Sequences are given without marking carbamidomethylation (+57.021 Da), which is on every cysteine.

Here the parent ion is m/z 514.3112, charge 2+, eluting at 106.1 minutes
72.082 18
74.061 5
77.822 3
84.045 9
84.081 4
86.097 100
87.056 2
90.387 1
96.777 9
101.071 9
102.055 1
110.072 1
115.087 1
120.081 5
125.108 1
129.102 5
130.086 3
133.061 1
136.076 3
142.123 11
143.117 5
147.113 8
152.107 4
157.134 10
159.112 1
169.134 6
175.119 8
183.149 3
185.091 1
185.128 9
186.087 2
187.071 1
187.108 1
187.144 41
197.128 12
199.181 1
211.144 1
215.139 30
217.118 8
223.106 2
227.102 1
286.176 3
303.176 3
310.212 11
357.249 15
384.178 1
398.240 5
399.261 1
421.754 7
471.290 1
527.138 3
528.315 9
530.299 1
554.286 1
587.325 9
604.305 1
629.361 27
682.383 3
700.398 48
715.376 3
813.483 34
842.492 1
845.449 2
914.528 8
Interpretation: LTIATGNPIK
Confidence: 99%
PTMs: none
Formula: C46H82N12O14
Monoisotopic mass: 1026.6073 Da
Explained intensity: 73%
Observed mass: 1026.608 Da
Order taken from the database: P8-I9
Matched peaks:
147.11 y1
357.25 y3
471.29 y4
528.32 y5
629.36 y6
700.40 y7
813.48 y8
914.53 y9
215.14 b2
399.26 b4
129.10 y1-H2O
130.09 y1-NH3
682.38 y7-H2O
398.24 y8-H2O++
197.13 b2-H2O
310.21 b3-H2O
187.14 a2
157.13 int(IA-CO)
183.15 int(PI-CO)
185.13 int(IA)
211.14 int(PI)
286.18 int(TIA)
74.06 immonium T
84.08 immonium K-NH3
86.10 immonium L/I
87.06 immonium N

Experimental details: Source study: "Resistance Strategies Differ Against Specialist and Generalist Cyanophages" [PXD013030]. Sample conditions: organism: Synechococcus; treatment: cyanophage infection. enzyme=trypsin. Instrument = Q Exactive; fragmentation = HCD.